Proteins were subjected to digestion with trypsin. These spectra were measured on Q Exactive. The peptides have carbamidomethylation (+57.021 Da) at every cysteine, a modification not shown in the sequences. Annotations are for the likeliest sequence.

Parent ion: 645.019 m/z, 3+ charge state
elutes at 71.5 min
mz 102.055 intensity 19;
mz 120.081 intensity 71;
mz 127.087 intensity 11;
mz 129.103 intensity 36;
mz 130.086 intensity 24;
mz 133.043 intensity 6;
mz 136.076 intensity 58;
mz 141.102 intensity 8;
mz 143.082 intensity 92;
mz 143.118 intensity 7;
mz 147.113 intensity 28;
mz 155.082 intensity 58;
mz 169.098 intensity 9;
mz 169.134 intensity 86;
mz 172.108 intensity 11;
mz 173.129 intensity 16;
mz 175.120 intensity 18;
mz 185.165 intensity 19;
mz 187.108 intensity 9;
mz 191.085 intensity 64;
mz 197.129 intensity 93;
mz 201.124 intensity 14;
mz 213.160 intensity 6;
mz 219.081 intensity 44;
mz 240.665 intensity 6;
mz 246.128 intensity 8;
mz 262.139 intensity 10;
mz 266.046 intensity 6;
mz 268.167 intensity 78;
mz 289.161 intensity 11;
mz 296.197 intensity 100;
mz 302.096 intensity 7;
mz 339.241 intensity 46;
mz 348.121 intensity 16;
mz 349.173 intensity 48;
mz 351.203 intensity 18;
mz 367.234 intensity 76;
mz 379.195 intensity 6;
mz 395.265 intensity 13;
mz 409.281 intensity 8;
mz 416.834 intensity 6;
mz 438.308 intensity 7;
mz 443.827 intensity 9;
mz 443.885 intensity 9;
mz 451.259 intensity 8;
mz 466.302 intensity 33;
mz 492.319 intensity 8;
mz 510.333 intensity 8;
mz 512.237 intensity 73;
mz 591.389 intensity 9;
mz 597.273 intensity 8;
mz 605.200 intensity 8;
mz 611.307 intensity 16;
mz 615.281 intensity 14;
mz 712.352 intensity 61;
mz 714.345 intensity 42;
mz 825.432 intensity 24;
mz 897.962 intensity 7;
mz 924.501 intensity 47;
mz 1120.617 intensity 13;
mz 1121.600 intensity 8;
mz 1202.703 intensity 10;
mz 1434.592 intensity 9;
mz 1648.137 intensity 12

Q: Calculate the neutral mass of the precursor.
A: Result 1932.035 Da; calc: (m/z − 1.00728) × 3.

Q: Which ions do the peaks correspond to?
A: 147.113 y1, 262.139 y2, 349.173 y3, 512.237 y4, 611.307 y5, 712.352 y6, 825.432 y7, 924.501 y8, 1120.617 y10, 219.081 b2, 348.121 b3, 615.281 b6, 714.345 b7, 129.103 y1-H2O, 130.086 y1-NH3, 597.273 b6-H2O, 191.085 a2, 268.167 internal-PGL, 296.197 internal-VVP, 367.234 internal-PGLV, 395.265 internal-VVPV, 409.281 internal-LVVP, 466.302 internal-PGLVV, 102.055 E immonium, 136.076 Y immonium

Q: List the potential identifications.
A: SMEPGLVVPVVITVYSDK [almost certain, 99%]

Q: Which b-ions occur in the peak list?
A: b2, b3, b6 and b7.

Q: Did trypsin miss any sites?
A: No, none.